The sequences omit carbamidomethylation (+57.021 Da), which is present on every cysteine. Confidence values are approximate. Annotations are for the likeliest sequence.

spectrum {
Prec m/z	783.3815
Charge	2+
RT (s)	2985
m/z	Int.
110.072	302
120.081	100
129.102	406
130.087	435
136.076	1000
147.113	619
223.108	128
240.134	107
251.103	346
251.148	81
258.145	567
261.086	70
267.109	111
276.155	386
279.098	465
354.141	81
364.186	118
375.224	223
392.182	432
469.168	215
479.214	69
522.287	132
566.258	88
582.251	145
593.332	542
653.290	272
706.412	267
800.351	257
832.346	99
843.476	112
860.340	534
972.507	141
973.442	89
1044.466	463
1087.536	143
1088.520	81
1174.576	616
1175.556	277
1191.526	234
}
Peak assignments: 110.07 (imm H); 120.08 (imm F); 129.10 (y1-H2O); 130.09 (y1-NH3); 136.08 (imm Y); 147.11 (y1); 251.10 (a2); 251.15 (internal HI); 258.15 (y2-H2O); 261.09 (b2-H2O); 267.11 (internal EH); 276.16 (y2); 279.10 (b2); 364.19 (a3); 375.22 (y3); 392.18 (b3); 469.17 (internal SDEH); 479.21 (b4); 522.29 (y4); 593.33 (y5); 706.41 (y6); 832.35 (a7); 843.48 (y7); 860.34 (b7); 972.51 (y8); 973.44 (b8); 1044.47 (b9); 1087.54 (y9); 1174.58 (y10); 1191.53 (b10)
Ranked matches:
1) [Formyl]-SYLSDEHIAFVEK (prob. 85%)
2) S[Formyl]YLSDEHIAFVEK (prob. 5%)
Modifications: formylation on the N-terminus | Elemental formula: C71H104N16O24 | Calculated mass: 1564.7409 Da | Error: +4.8 ppm | Bonds covered: 11 of 12 | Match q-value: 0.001 | Organism: Bacillus subtilis | Residues the ladder does not order: S1-Y2

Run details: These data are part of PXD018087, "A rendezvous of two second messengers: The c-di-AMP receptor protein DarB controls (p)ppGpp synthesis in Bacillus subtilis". The sample was taken from Bacillus subtilis subsp. subtilis str. 168. The digesting enzyme was trypsin. The spectra were recorded with HCD fragmentation.